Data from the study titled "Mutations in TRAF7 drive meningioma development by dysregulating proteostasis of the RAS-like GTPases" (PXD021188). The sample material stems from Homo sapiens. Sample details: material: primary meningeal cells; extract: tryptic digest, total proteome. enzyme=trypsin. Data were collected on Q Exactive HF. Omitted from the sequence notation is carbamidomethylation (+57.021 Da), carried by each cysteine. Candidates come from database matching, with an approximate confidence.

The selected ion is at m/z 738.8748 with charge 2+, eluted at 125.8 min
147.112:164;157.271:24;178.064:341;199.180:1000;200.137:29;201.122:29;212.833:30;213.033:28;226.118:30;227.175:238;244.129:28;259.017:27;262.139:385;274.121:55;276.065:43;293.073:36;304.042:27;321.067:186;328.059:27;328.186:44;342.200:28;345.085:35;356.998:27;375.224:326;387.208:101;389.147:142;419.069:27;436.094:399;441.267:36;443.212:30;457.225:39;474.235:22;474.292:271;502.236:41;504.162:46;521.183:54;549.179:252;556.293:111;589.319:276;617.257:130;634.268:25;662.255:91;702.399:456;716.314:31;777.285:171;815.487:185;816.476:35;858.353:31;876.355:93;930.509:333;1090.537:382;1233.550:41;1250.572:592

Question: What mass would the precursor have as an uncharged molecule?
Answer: In daltons, 1475.735, from (m/z − 1.00728) × 2.

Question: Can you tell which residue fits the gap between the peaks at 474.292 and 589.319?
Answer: They sit 115.027 apart, and that matches aspartate (D) (residue mass 115.027).

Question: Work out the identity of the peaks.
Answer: y1 +K at 147.112 | y2 +D at 262.139 | y3 +L at 375.224 | y4 +V at 474.292 | y5 +D at 589.319 | y6 +L at 702.399 | y7 +I at 815.487 | y8 +D at 930.509 | y9 +C at 1090.537 | y10 +C at 1250.572 | b2 +LI at 227.175 | b3 +C at 387.208 | b5 +CD at 662.255 | y2-H2O at 244.129 | y10-NH3 at 1233.550 | a2 at 199.180 | a5 at 634.268 | internal-IC at 274.121 | internal-CD at 276.065 | internal-CC-CO at 293.073 | internal-CC at 321.067 | internal-LDV at 328.186 | internal-DIL at 342.200 | internal-CDI at 389.147 | internal-CCD at 436.094 | internal-ILDV at 441.267 | internal-DVLD at 443.212 | internal-DILD at 457.225 | internal-ICCD at 549.179

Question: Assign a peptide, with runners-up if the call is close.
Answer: {"LICCDILDVLDK": "99%"}

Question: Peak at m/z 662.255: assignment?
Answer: You are looking at b5 at m/z 662.255, which corresponds to the first 5 residues (LICCD), charge 1+.

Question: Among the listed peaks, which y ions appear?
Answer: y1, y2, y3, y4, y5, y6, y7, y8, y9 and y10.